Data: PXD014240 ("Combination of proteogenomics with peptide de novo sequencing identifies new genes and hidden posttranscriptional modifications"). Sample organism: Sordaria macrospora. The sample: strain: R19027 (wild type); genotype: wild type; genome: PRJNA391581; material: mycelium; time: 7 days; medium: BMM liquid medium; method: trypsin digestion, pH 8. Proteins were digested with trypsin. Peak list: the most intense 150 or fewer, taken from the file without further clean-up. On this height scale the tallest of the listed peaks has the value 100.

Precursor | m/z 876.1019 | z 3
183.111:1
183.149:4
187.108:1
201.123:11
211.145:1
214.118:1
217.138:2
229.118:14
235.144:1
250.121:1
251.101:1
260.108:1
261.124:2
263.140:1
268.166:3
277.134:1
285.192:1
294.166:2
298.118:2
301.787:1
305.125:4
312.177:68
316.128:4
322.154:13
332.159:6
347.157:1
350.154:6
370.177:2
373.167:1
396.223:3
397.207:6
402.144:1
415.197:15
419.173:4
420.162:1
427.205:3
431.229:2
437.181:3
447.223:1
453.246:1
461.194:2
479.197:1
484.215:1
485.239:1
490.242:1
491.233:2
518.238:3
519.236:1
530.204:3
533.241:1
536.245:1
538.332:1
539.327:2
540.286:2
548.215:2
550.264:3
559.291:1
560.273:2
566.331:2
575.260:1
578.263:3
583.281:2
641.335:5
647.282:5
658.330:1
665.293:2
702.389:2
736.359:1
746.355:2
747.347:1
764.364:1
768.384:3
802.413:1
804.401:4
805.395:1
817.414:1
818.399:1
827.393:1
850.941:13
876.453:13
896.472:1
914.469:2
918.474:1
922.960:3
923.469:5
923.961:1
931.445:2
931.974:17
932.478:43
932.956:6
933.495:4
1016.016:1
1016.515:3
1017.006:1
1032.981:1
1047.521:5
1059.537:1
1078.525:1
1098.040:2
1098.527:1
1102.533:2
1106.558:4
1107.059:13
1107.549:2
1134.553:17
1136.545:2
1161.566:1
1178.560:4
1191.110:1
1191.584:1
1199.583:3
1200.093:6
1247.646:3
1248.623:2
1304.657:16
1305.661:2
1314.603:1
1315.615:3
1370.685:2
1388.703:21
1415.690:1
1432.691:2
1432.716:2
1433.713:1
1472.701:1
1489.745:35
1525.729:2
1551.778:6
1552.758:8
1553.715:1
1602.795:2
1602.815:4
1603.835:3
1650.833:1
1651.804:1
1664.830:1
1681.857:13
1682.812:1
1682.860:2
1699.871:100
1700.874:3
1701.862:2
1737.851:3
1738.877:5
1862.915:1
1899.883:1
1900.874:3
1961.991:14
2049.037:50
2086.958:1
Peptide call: VEWYSVYPIGQGISDKYTLDHR
Assignment confidence: 99%
Runners-up: none
Chemical formula: C121H176N30O36
Theoretical neutral mass: 2625.2864 Da
Precursor mass error: -0.9 ppm
Cleavages seen: 18 of 21
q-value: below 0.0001
Protein match: Phenol 2-monooxygenase (SMACR_06784, A0A8S8ZNQ0)
Location: 285-306
Assigned peaks:
mz,ion
312.177,y2
427.205,y3
540.286,y4
641.335,y5
804.401,y6
1047.521,y8
1134.553,y9
1247.646,y10
1304.657,y11
1432.716,y12
1489.745,y13
1602.815,y14
1699.871,y15
1862.915,y16
931.974,y16^2+
1961.991,y17
2049.037,y18
1106.558,y19^2+
1199.583,y20^2+
229.118,b2
415.197,b3
578.263,b4
665.293,b5
764.364,b6
294.166,y2-18
1415.690,y12-17
1472.701,y13-17
736.359,y13-18^2+
1681.857,y15-18
922.960,y16-18^2+
923.469,y16-17^2+
1016.016,y18-18^2+
1016.515,y18-17^2+
1098.040,y19-17^2+
647.282,b5-18
746.355,b6-18
201.123,a2
550.264,a4
183.149,internal PI-28
187.108,internal SV
211.145,internal PI
235.144,internal VY-28
251.101,internal YS
261.124,internal YP
263.140,internal VY
268.166,internal PIG
298.118,internal EW-18
316.128,internal EW
396.223,internal PIGQ
419.173,internal WYS-18
431.229,internal YPIG
437.181,internal WYS
447.223,internal SVYP
453.246,internal PIGQG
566.331,internal PIGQGI
1200.093,y20^2+ iso1
1305.661,y11 iso1
1433.713,y12 iso1
1682.860,y15-18 iso1
1700.874,y15 iso1